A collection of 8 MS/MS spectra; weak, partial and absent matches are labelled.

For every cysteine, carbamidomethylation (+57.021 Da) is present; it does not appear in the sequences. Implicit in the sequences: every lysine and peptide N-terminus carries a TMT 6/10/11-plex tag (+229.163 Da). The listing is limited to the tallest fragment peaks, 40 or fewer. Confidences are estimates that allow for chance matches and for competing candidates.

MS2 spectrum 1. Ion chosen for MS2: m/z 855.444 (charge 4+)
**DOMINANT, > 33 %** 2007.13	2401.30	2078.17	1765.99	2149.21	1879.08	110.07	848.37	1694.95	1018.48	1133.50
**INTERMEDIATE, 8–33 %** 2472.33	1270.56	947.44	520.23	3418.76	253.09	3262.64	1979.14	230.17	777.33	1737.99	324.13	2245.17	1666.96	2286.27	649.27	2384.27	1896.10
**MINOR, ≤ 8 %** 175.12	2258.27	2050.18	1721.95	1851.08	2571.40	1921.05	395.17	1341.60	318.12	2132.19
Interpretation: AKCFEKNEAIQAAHDAVAQEGQCR [0.99]
Molecular formula: C136[13C]12H239N40[15N]3O45S2 | Calculated monoisotopic mass: 3417.7490 Da | Residues the ladder does not order: A1-E8, G21-C23
Fragment matches:
- imm(H), 110.07
- y1, 175.12
- cleaved tag, 230.17
- internal HD, 253.09
- y2-17, 318.12
- internal AHD, 324.13
- internal AAHD, 395.17
- y4, 520.23
- y5, 649.27
- y6, 777.33
- y7, 848.37
- y8, 947.44
- y9, 1018.48
- y10, 1133.50
- y11, 1270.56
- y12, 1341.60
- a8, 1666.96
- b8, 1694.95
- a9, 1737.99
- b9, 1765.99
- a10, 1851.08
- b10, 1879.08
- a11, 1979.14
- b11, 2007.13
- a12, 2050.18
- b12, 2078.17
- b13-17, 2132.19
- b13, 2149.21
- a14, 2258.27
- b14, 2286.27
- b15-17, 2384.27
- b15, 2401.30
- b16, 2472.33
- b17, 2571.40
- parent, 3418.76

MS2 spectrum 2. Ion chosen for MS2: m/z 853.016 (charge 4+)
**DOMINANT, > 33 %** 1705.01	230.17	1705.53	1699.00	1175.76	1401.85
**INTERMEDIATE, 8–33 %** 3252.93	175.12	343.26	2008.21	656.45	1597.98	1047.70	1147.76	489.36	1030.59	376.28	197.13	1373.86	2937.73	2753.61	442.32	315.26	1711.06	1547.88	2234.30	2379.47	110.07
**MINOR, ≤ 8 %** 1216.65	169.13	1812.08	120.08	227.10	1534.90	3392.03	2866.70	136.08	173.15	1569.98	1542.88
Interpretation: IVFTKQPEPVIPVKDATSDLAIIAR [0.99]
Molecular formula: C149[13C]12H269N34[15N]3O42 | Calculated monoisotopic mass: 3408.0364 Da | Residues the ladder does not order: F3-K5, P7-E8, P9-V10, P12-D15, A16-D19, I22-A24
Fragment matches:
- imm(F), 120.08
- internal PV-28, 169.13
- y1, 175.12
- internal PV, 197.13
- internal PE, 227.10
- cleaved tag, 230.17
- a1, 315.26
- b1, 343.26
- b2, 442.32
- y6, 656.45
- y10, 1030.59
- b5, 1047.70
- a6, 1147.76
- b6, 1175.76
- a8, 1373.86
- b8, 1401.85
- a10, 1569.98
- b10, 1597.98
- y14, 1699.00
- b11, 1711.06
- y15, 1812.08
- y17, 2008.21
- y19, 2234.30
- b15, 2379.47
- b19, 2753.61
- b20, 2866.70
- b21, 2937.73

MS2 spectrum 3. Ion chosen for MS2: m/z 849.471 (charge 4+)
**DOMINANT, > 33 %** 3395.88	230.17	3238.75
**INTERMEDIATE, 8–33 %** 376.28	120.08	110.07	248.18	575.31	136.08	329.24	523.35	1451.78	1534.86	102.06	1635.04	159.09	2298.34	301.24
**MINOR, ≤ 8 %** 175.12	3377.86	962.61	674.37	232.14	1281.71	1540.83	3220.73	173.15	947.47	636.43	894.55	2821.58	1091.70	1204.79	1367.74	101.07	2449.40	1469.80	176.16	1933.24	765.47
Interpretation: VMDVTGDEEEEIKQEINMLKK [0.90]
Molecular formula: C136[13C]16H256N30[15N]4O47S2 | Calculated monoisotopic mass: 3393.8547 Da | Residues the ladder does not order: M2-D3, T5-D7, E8-E15, N17-K20
Fragment matches:
- imm(Q), 101.07
- imm(E), 102.06
- cleaved tag, 230.17
- a1, 301.24
- b1, 329.24
- y1, 376.28
- b3, 575.31
- b4, 674.37
- b7, 947.47
- y5, 1091.70
- y6, 1204.79

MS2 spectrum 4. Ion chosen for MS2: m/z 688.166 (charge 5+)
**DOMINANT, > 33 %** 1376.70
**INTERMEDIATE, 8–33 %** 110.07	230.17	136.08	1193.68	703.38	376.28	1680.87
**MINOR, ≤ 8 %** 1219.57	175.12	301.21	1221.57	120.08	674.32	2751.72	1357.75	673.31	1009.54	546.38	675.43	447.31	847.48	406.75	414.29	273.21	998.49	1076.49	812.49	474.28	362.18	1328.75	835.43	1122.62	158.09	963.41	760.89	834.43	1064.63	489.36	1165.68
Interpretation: GYKWAEYHADIYDKVSGDM[Oxidation]QK [0.60]
Fragment matches:
- imm(H), 110.07
- imm(Y), 136.08
- cleaved tag, 230.17
- y1, 376.28
- y7, 1009.54
- b5, 1064.63
- a6, 1165.68
- b6, 1193.68

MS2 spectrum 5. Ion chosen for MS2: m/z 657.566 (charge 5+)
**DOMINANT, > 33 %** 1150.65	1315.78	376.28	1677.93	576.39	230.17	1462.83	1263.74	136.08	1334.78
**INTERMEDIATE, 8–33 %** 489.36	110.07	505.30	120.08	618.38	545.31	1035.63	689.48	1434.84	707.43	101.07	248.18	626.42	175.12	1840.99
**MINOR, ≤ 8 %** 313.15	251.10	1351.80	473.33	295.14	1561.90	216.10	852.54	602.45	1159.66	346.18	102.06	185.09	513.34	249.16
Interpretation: GIYKDDIAQVDYVEPSQNTISLK [0.90]
Molecular formula: C139[13C]12H242N31[15N]3O46 | Calculated monoisotopic mass: 3282.7956 Da | Residues the ladder does not order: G1-D5, D11-T19
Fragment matches:
- imm(Q), 101.07
- imm(E), 102.06
- imm(Y), 136.08
- internal PS, 185.09
- internal SQ, 216.10
- cleaved tag, 230.17
- internal PSQ-18, 295.14
- internal PSQ, 313.15
- y1, 376.28
- y2, 489.36
- y3, 576.39
- y4, 689.48
- b5, 1035.63
- b6, 1150.65
- b7, 1263.74
- b8, 1334.78
- a9, 1434.84
- b9, 1462.83
- b10, 1561.90

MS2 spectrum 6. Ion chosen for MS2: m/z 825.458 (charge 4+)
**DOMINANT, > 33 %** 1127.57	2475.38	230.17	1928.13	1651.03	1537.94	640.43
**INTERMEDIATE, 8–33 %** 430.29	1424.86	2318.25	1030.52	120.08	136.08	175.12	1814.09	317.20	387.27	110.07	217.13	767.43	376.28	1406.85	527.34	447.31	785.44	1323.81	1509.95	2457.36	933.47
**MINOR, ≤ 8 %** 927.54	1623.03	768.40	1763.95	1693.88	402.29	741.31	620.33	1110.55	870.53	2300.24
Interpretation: SLPLPNDKTLLYNPFPPTNESDVIR [0.99]
Molecular formula: C145[13C]8H242N34[15N]2O44 | Calculated monoisotopic mass: 3297.8015 Da | Residues the ladder does not order: P5-K8, P14-F15, T18-D22, V23-I24
Fragment matches:
- imm(F), 120.08
- imm(Y), 136.08
- y1, 175.12
- cleaved tag, 230.17
- b1, 317.20
- y3, 387.27
- a2, 402.29
- b2, 430.29
- b3, 527.34
- b4, 640.43
- internal PNDKT, 785.44
- y8, 933.47
- y9, 1030.52
- y10-17, 1110.55
- y10, 1127.57
- b8, 1323.81
- b9-18, 1406.85
- b9, 1424.86
- a10, 1509.95
- b10, 1537.94
- a11, 1623.03
- b11, 1651.03
- b12, 1814.09
- b13, 1928.13

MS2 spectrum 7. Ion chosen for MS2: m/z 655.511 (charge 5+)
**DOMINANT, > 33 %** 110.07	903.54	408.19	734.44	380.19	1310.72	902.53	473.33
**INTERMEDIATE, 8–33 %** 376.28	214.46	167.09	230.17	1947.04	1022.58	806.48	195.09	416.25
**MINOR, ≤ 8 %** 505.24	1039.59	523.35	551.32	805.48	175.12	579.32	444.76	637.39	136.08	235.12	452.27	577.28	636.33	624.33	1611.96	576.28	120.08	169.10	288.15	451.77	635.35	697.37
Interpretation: WYGQDNTCEEYHTVGPHSCHIPK [0.60]
Fragment matches:
- imm(H), 110.07
- imm(Y), 136.08
- cleaved tag, 230.17
- y1, 376.28
- b1, 416.25
- y2, 473.33
- a2, 551.32
- b2, 579.32
- b3, 636.33

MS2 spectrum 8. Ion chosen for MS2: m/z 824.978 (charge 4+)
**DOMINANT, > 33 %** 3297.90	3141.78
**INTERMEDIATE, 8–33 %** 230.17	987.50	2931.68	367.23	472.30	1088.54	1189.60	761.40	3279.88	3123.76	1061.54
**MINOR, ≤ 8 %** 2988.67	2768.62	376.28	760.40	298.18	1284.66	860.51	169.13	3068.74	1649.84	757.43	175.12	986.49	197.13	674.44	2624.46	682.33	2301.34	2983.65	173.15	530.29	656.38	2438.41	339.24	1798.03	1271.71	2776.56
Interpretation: HYGGLTGLNKAETAAKHGEAQVK [0.90]
Molecular formula: C135[13C]16H246N36[15N]4O41 | Calculated monoisotopic mass: 3295.8812 Da | Residues the ladder does not order: G3-K10, A11-H17, G18-E19, A20-V22
Fragment matches:
- cleaved tag, 230.17
- a1, 339.24
- b1, 367.23
- y1, 376.28
- b2, 530.29
- y4, 674.44
- y6, 860.51
- y13, 1798.03

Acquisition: The material is from Homo sapiens. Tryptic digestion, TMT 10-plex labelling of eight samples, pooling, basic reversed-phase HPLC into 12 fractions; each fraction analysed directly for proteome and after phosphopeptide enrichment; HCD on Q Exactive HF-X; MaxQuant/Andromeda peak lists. Protein cleavage by trypsin. The data come from Q Exactive HF-X. Note that fragments of known charge are reported as if singly charged.